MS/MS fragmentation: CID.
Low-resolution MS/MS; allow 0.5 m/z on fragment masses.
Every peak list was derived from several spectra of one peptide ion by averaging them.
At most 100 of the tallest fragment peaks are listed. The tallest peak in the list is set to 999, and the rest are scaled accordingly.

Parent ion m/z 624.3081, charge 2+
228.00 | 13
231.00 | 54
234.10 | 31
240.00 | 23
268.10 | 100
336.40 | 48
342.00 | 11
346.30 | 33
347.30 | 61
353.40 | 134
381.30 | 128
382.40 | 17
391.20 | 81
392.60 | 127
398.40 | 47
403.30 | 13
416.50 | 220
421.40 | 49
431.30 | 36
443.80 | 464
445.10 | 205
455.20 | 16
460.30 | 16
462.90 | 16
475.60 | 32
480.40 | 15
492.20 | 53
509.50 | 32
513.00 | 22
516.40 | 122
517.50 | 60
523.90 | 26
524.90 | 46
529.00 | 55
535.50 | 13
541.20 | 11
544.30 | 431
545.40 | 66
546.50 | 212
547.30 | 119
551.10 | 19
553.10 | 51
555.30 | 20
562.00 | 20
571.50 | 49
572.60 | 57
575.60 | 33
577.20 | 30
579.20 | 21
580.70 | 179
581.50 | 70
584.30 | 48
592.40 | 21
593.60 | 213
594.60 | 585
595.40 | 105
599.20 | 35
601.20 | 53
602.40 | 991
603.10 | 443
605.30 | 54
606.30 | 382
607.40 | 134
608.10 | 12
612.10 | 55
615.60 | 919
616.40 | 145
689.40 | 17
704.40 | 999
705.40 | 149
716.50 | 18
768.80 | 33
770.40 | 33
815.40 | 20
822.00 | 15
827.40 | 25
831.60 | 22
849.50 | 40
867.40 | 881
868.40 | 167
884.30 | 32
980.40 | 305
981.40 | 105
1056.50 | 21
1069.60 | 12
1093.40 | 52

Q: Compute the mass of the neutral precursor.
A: 1246.602 Da, from (m/z − 1.00728) × 2.

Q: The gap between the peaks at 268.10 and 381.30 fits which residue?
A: The gap equals 113.20 and corresponds to leucine or isoleucine (L/I), which has a residue mass of 113.08.

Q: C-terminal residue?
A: K, lysine.

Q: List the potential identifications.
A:
1. GPIIYPDAGGC[Carbamidomethyl]K (0.99)

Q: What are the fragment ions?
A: [(268.10, "b3"), (381.30, "b4"), (382.40, "b4 13C"), (421.40, "y4"), (492.20, "y5"), (516.40, "a5"), (544.30, "b5"), (545.40, "b5 13C"), (615.60, "precursor-H2O++"), (704.40, "y7"), (705.40, "y7 13C"), (827.40, "b8"), (849.50, "y8-H2O"), (867.40, "y8"), (868.40, "y8 13C"), (980.40, "y9"), (981.40, "y9 13C")]

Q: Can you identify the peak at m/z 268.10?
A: The peak at m/z 268.10 is b3: the first 3 residues (GPI), charge 1+.

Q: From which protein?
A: Fibrinogen beta chain (FGB, Q02020), residues 59 to 70.

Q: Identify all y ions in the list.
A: y4, y5, y7, y8 and y9.